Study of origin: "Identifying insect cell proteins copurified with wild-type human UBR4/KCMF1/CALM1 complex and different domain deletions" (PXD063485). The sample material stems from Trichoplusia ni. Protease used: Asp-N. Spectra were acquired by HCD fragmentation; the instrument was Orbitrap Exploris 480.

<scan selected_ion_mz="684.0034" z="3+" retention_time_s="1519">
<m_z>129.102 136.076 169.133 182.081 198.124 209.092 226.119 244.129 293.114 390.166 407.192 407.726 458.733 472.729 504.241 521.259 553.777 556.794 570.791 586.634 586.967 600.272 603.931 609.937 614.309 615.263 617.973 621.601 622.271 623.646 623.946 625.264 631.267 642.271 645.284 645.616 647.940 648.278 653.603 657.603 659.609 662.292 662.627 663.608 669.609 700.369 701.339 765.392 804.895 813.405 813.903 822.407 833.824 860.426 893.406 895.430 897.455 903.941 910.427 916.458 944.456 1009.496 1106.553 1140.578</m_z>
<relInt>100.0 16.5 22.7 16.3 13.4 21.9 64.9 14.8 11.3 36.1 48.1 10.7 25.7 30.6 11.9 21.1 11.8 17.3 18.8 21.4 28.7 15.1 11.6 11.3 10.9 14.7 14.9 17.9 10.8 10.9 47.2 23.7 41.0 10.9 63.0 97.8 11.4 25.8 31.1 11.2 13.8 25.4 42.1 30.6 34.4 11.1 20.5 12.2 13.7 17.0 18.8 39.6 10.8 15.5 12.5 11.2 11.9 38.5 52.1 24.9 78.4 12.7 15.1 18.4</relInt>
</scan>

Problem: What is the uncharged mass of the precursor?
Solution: Computed: 2048.988 Da. Method: (m/z − 1.00728) × 3.

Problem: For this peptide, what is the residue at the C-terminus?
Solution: Y (tyrosine).

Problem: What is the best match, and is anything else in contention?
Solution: DKSNQRGSAPVSSKSNPQY - very high, 99%

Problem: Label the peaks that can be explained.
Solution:
944.456	b9
226.119	b2-H2O
910.427	y8
407.192	y3
822.407	b16++
903.941	y17++
390.166	y3-NH3
472.729	b9++
916.458	a9
521.259	b10++
813.903	b16-NH3++
570.791	b11++
1140.578	b11
813.405	b16-H2O++
136.076	imm. Y
182.081	y1
860.426	y16++
1106.553	y10
244.129	b2
1009.496	y9
893.406	y8-NH3
765.392	b15++
553.777	y10++
293.114	y2-NH3
895.430	y17-NH3++
614.309	b12++

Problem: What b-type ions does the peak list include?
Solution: b2, b9, b10, b11, b12, b15 and b16.

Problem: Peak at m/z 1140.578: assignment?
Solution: For m/z 1140.578, the assignment is b11: the first 11 residues (DKSNQRGSAPV), charge 1+.

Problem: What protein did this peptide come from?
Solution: Protein PRRC2C-like (LOC113493000, A0A7E5VE28), residues 1344 to 1362.

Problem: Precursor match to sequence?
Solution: Compared with the calculated m/z (684.0031), the error amounts to +0.4 ppm.